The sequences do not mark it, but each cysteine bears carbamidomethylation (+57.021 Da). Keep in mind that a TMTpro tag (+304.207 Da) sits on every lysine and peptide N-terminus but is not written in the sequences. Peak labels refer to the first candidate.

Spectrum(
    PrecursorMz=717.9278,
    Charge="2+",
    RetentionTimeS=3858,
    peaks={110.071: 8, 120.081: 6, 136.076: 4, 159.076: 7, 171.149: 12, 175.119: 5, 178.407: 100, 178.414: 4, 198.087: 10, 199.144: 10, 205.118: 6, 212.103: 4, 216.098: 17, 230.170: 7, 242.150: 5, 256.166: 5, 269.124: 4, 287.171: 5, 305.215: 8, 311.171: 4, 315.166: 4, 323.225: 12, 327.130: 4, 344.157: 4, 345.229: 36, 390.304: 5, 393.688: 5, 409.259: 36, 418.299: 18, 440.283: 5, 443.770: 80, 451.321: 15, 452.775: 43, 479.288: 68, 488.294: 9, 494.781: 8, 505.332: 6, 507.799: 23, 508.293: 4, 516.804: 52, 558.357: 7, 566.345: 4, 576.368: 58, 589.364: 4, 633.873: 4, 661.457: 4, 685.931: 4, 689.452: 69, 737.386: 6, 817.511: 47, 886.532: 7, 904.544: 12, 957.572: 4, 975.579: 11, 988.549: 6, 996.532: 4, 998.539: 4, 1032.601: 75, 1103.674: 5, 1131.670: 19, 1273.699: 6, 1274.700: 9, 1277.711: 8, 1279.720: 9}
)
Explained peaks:
205.118 y2+
418.299 b1+
505.332 b2+
576.368 b3+
689.452 b4+
817.511 b5+
904.544 b6+
975.579 b7+
1032.601 b8+
1131.670 b9+
558.357 b3-H2O+
886.532 b6-H2O+
957.572 b7-H2O+
390.304 a1+
661.457 a4+
1103.674 a9+
198.087 internal SAG-H2O
216.098 internal SAG
256.166 internal GVV
315.166 internal SAGV
344.157 internal QSAG
305.215 cleaved tag
Putative peptide: ISALQSAGVVVS
Estimated probability: 0.99
Lower-ranked matches: none
Mods: only the fixed ones
Elemental formula: C57[13C]7H112N14[15N]2O20
Theoretical neutral mass: 1433.8414 Da
Bonds covered: 10 of 11
Protein match: Succinate--CoA ligase [ADP/GDP-forming] subunit alpha, mitochondrial (SUCLG1, P53597)
Position in protein: 315-326
Species: Homo sapiens
Specificity: one end was not made by the enzyme
Residues the ladder does not order: V11-S12

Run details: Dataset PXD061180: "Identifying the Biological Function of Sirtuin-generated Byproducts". Source organism: Homo sapiens. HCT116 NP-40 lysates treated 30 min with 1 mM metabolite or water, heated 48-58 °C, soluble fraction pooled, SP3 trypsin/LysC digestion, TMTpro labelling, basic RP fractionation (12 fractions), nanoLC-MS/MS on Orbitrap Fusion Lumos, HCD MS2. Sample details: strain: HCT116; material: cell lysate; extract: soluble fraction after 48-58 °C heat gradient; multiplexed treatments: water control, O-acetyl-ADP-ribose, ADP-ribose, nicotinamide, NAD, AMP (1 mM each). Digestion of the proteins employed trypsin. Recorded with HCD fragmentation (instrument: Orbitrap Fusion Lumos).